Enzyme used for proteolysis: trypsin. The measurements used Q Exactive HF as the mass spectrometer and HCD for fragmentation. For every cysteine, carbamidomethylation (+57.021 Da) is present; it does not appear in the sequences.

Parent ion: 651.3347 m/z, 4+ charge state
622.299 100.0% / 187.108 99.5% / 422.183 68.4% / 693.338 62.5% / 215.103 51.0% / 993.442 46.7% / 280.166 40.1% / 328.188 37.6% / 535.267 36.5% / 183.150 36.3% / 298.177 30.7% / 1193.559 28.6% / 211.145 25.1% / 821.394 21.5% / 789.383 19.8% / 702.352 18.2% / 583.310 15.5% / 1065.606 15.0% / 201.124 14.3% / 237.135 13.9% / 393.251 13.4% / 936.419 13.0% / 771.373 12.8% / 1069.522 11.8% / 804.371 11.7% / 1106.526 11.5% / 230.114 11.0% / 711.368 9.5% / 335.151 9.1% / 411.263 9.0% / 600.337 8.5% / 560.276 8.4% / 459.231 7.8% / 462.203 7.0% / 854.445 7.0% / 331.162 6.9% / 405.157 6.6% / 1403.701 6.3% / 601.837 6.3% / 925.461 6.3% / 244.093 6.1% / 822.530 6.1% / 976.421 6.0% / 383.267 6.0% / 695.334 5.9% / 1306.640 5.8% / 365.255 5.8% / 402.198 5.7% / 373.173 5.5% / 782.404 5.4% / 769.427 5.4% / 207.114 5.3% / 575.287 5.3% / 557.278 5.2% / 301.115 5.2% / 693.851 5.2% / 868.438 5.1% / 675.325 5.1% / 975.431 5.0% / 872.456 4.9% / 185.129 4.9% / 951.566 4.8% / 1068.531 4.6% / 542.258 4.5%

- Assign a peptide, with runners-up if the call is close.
  - DILMTQTPLSLPVSLGDQASISCR (99%)

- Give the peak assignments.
  335.151: y2, 422.183: y3, 535.267: y4, 622.299: y5, 693.338: y6, 821.394: y7, 936.419: y8, 993.442: y9, 1106.526: y10, 1193.559: y11, 702.352: b6, 405.157: y3-NH3, 675.325: y6-H2O, 804.371: y7-NH3, 402.198: y7-H2O²⁺, 975.431: y9-H2O, 976.421: y9-NH3, 201.124: a2, 183.150: internal-PL-CO, 187.108: internal-VS, 211.145: internal-PL, 230.114: internal-TQ, 244.093: internal-DQ, 280.166: internal-PLS-H2O, 298.177: internal-PLS, 301.115: internal-GDQ, 331.162: internal-TQT, 373.173: internal-SLGD, 411.263: internal-PLSL, 462.203: internal-MTQT

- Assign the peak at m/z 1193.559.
  m/z 1193.559, ion y11, the last 11 residues (SLGDQASISCR), charge 1+.